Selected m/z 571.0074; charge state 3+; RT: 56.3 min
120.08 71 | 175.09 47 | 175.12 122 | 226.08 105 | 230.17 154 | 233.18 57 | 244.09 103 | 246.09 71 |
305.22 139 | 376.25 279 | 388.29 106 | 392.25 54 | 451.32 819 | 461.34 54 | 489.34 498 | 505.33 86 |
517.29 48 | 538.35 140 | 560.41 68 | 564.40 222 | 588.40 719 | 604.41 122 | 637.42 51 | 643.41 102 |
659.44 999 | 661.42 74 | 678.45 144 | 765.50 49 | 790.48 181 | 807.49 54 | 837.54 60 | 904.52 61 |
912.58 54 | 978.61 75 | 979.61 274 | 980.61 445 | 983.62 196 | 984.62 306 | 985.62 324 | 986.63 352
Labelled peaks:
- int(NE-H2O), 226.08
- int(NE), 244.09
- int(MN), 246.09
- cleaved tag, 305.22
- b1, 376.25
- y1, 451.32
- a2, 461.34
- b2, 489.34
- a3, 560.41
- y2, 564.40
- b3, 588.40
- b4, 659.44
- y3-NH3, 661.42
- y3, 678.45
- b5, 790.48
- y4, 807.49
- b6, 904.52
Potential peptides:
#1 [TMTpro]-ALVAMNENLK[TMTpro] | 0.99
Molecular formula: C63[13C]14H133N15[15N]4O21S
Explained intensity: 58%
Organism: Homo sapiens
Measured neutral mass: 1710.000 Da

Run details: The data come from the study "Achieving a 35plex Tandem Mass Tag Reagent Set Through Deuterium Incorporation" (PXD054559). organism=Homo sapiens. The digesting enzyme was trypsin. Acquired with HCD fragmentation.